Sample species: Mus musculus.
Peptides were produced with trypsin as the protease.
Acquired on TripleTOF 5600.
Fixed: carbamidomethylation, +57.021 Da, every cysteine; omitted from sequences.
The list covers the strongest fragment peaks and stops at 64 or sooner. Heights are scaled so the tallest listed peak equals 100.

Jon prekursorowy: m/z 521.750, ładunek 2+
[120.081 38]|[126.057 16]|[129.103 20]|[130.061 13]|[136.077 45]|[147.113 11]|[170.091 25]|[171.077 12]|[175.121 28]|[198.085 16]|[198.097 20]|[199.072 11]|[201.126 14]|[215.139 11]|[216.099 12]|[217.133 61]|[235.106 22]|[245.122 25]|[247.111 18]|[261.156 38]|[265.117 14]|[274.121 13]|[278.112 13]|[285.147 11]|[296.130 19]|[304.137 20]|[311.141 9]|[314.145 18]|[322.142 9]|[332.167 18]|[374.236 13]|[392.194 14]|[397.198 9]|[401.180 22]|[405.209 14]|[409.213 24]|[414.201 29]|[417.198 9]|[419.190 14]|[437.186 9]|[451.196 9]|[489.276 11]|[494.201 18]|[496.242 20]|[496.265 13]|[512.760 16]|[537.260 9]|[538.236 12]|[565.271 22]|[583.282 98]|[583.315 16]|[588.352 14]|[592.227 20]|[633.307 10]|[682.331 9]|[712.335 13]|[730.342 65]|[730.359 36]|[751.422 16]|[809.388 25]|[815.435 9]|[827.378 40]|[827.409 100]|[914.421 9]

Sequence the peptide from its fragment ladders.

The precursor, m/z 521.750 with charge state 2+, has neutral mass 1041.485 Da.

Reading from the C-terminal end, the y series starts at water plus a proton (19.018):
y1 175.121: +156.103 = R
y3 409.213: +234.092 = a gap that may be A + Y, or F + S, or H + P (this step gives no order)
y4 496.242: +87.029 = S
y5 583.282: +87.040 = S
y6 730.359: +147.077 = F
y7 827.409: +97.050 = P
y8 914.421: +87.012 = S
Subtract the last y ion from the whole peptide (MH+): 128.07 = Q

Result: QSPFSS[gap 234.092]R, incomplete where a mass is shown.

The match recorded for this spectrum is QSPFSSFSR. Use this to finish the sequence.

FS weighs 234.100, for the gap of 234.092.
Peptide mass: 1041.488 Da (calculated).

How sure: 99%
What each peak is: y7 (827.409); y5 (583.282); imm F (120.081); y6 (730.359); y7^2 (414.201); y1 (175.121); y7-H2O (809.388); y2-NH3 (245.122); y3 (409.213); y5-H2O (565.271); y4 (496.242); b2-H2O (198.085); int. SPFS (419.190); y3-NH3 (392.194); y7-H2O^2 (405.209); y6-H2O (712.335); b2 (216.099); b2-NH3 (199.072); y8 (914.421)